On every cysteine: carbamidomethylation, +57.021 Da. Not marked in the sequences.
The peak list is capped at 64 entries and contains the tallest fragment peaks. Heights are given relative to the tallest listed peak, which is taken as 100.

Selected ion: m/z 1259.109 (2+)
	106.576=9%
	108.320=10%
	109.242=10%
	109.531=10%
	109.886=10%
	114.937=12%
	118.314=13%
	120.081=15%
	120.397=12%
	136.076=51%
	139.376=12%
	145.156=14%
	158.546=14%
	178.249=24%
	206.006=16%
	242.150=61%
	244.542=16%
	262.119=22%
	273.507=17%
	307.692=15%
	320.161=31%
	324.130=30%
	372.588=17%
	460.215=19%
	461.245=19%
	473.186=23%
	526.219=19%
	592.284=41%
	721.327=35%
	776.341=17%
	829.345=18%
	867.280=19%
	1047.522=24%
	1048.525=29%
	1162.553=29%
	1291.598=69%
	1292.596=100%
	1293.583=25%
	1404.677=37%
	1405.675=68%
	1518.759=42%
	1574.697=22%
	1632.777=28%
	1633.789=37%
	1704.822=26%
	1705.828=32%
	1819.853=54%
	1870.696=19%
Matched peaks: [(461.245, "y4"), (592.284, "y5 +M"), (721.327, "y6 +E"), (1048.525, "y9 +VN[Deamidated]I"), (1292.596, "y11 +ED"), (1405.675, "y12 +I"), (1518.759, "y13 +L"), (1633.789, "y14 +D"), (1704.822, "y15 +A"), (1819.853, "y16 +D"), (242.150, "b2 +LQ"), (1705.828, "y15 iso1")]
Match: LQVDELDADLIEDVN[Deamidated]IEMSQAR (30%)

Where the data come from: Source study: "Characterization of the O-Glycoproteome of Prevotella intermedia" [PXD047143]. Sample species: Prevotella intermedia ATCC 25611 = DSM 20706. Experimental condition: strain: ATCC 25611. The enzyme used for digestion was trypsin. Instrument used: Orbitrap Fusion Lumos.